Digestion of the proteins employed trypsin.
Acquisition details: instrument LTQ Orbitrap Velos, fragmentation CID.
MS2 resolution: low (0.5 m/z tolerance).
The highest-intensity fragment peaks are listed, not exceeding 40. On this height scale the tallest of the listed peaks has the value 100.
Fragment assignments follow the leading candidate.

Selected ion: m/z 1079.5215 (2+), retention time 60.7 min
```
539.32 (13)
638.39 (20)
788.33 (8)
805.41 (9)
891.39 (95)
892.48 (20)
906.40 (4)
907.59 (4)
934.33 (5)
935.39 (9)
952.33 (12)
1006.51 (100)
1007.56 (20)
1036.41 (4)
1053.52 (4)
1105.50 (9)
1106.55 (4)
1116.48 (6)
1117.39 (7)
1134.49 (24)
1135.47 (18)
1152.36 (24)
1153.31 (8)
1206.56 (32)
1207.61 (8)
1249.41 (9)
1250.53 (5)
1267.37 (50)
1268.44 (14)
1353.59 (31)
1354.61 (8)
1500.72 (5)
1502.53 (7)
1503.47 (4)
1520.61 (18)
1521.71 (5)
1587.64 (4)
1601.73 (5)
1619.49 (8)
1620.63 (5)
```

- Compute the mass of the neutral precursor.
  Computed: 2157.028 Da. Method: (m/z − 1.00728) × 2.

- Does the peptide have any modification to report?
  None to report.

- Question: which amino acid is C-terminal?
  That is lysine (K).

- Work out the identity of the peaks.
  539.32 [y4], 638.39 [y5 +V], 891.39 [y8 +PGV], 1006.51 [y9 +D], 1105.50 [y10 +V], 1206.56 [y11 +T], 1353.59 [y12 +F], 1500.72 [y13 +F], 1587.64 [y14 +S], 805.41 [b7], 952.33 [b8 +F], 1053.52 [b9 +T], 1152.36 [b10 +V], 1267.37 [b11 +D], 1520.61 [b14 +PGV], 1619.49 [b15 +V], 788.33 [b7-NH3], 934.33 [b8-H2O], 935.39 [b8-NH3], 1036.41 [b9-NH3], 1134.49 [b10-H2O], 1249.41 [b11-H2O], 1502.53 [b14-H2O], 1601.73 [b15-H2O], 892.48 [y8 13C], 1007.56 [y9 13C], 1106.55 [y10 13C], 1153.31 [b10 13C], 1207.61 [y11 13C], 1268.44 [b11 13C], 1354.61 [y12 13C], 1503.47 [b14-H2O 13C], 1521.71 [b14 13C], 1620.63 [b15 13C]

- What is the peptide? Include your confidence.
  LDDLNSFFTVDPGVVYNDK
P(correct): 99%
Alternative assignments: none

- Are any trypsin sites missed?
  No, none.